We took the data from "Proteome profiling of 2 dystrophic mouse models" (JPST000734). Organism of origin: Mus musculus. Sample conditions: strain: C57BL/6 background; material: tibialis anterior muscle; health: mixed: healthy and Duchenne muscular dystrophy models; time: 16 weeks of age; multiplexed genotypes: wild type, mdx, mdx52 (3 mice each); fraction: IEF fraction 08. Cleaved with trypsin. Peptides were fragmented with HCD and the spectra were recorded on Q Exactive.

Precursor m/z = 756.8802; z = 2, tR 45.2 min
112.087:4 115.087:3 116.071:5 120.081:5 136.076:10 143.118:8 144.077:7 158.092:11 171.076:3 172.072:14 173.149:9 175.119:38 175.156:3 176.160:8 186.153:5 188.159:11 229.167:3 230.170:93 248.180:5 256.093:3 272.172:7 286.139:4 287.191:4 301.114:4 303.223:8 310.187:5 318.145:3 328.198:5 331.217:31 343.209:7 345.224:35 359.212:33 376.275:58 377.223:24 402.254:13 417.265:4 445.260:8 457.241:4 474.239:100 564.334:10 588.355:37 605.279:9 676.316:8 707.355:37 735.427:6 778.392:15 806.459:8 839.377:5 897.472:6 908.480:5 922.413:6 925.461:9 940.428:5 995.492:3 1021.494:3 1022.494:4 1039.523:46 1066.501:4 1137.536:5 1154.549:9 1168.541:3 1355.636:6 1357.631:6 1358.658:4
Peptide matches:
1) [TMT6plex]-EN[Deamidated]MAYTVEGIR	0.99
PTMs: a TMT 6/10/11-plex tag on the N-terminus and deamidation on N2
Chemical formula: C62[13C]4H106N15[15N]O22S
Theoretical neutral mass: 1511.7493 Da
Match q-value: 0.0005
From protein: Cytochrome b-c1 complex subunit 2, mitochondrial (Uqcrc2, Q9DB77)
Location: 117-127
Protein's organism: Mus musculus
What each peak is:
mz,ion
112.087,imm(R-NH3)
136.076,imm(Y)
158.092,y1-NH3+
175.119,y1+
230.170,whole tag
286.139,internal VEG
328.198,y3-NH3+
331.217,a1+
345.224,y3+
359.212,b1+
457.241,y4-NH3+
474.239,b2+
605.279,b3+
676.316,b4+
839.377,b5+
908.480,y8+
922.413,b6-H2O+
940.428,b6+
1022.494,y9-NH3+
1039.523,y9+
1154.549,y10+
1168.541,b8+